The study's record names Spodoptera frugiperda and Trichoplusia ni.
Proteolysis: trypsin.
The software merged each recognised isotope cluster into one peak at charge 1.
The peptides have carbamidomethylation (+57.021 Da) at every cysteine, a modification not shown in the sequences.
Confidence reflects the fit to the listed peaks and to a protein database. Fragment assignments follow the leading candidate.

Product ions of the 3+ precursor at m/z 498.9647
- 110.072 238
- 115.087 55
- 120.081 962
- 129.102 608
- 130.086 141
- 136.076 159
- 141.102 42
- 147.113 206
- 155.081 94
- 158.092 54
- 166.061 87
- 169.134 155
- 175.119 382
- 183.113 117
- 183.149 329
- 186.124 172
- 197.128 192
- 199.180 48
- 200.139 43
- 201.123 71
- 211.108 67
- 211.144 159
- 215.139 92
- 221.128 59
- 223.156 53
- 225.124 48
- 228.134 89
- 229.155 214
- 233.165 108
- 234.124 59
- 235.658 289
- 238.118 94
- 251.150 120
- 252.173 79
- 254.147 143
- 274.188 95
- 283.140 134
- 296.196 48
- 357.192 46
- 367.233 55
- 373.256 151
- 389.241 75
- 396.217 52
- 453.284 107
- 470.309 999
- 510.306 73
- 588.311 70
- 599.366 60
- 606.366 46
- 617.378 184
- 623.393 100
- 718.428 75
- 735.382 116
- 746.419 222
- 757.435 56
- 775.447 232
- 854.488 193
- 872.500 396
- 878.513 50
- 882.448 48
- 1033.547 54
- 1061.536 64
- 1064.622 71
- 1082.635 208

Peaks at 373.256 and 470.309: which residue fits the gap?
The separation is 97.053, consistent with proline (P) at residue mass 97.053.

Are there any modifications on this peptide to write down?
None to report.

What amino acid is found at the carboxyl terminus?
R = arginine.

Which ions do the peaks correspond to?
175.12 = y1; 274.19 = y2; 373.26 = y3; 470.31 = y4; 235.66 = y4^2+; 617.38 = y5; 718.43 = y6; 775.45 = y7; 872.50 = y8; 1082.64 = y10; 228.13 = b2; 510.31 = b5; 623.39 = b6; 878.51 = b9; 158.09 = y1-NH3; 453.28 = y4-NH3; 757.44 = y7-H2O; 854.49 = y8-H2O; 1064.62 = y10-H2O; 211.11 = b2-NH3; 606.37 = b6-NH3; 200.14 = a2; 155.08 = internal PG; 169.13 = internal PV-CO; 183.15 = internal PI-CO; 186.12 = internal GK; 197.13 = internal PV; 211.14 = internal PI; 296.20 = internal PVV; 120.08 = immonium F

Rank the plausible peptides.
- LNGKPIPGTFPVVR (confidence 0.99)

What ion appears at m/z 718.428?
The m/z 718.428 peak is y6, meaning the last 6 residues (TFPVVR), charge 1+.

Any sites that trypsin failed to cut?
No missed cleavages.